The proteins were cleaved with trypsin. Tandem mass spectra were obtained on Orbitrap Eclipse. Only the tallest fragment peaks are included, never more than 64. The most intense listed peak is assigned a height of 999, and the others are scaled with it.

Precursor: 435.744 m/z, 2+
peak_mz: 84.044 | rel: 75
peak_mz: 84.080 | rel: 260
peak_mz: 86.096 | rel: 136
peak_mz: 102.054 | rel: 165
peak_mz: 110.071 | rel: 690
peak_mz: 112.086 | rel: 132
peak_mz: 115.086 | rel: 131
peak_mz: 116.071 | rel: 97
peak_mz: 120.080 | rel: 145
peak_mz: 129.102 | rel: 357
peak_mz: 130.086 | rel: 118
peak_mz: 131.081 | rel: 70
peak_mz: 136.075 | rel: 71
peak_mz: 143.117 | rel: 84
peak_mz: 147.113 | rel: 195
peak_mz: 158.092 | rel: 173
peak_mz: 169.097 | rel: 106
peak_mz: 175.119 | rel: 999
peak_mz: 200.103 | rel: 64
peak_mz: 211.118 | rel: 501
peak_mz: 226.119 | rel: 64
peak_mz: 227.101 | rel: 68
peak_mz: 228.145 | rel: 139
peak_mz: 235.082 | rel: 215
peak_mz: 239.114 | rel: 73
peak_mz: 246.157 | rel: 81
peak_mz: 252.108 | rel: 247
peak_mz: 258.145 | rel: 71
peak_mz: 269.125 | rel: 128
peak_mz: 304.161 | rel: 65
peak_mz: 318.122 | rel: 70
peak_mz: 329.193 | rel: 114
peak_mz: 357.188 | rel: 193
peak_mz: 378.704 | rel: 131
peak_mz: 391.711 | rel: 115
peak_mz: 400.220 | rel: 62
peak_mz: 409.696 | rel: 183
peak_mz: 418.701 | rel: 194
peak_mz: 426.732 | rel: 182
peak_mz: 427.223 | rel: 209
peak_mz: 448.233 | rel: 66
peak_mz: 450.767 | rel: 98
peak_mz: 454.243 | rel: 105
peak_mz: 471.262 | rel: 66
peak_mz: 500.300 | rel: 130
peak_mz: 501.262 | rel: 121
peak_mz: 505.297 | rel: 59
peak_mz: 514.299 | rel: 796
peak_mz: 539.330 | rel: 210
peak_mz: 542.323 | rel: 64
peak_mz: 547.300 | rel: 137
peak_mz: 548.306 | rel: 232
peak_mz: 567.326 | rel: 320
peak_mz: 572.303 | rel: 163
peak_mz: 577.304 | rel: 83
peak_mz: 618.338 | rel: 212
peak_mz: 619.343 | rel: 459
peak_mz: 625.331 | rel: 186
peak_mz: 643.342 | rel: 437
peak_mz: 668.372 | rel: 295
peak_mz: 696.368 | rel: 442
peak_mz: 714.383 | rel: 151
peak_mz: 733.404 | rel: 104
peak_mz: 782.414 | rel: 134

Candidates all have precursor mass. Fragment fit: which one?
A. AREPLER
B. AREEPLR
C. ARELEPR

Option: A; peptide: AREPLER. Matched b and y ion counts: 10 for A, 7 for B and 7 for C.

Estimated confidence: 0.99
Fragment matches:
84.044 → immonium E-18
86.096 → immonium L/I
102.054 → immonium E
112.086 → immonium R-17
158.092 → y1-17
175.119 → y1
211.118 → b2-17
227.101 → EP internal
228.145 → b2
304.161 → y2
329.193 → a3
357.188 → b3
391.711 → y6-17^2
400.220 → y6^2
426.732 → parent-18^2
454.243 → b4
514.299 → y4
539.330 → a5
567.326 → b5
625.331 → y5-18
643.342 → y5
668.372 → a6
696.368 → b6
782.414 → y6-17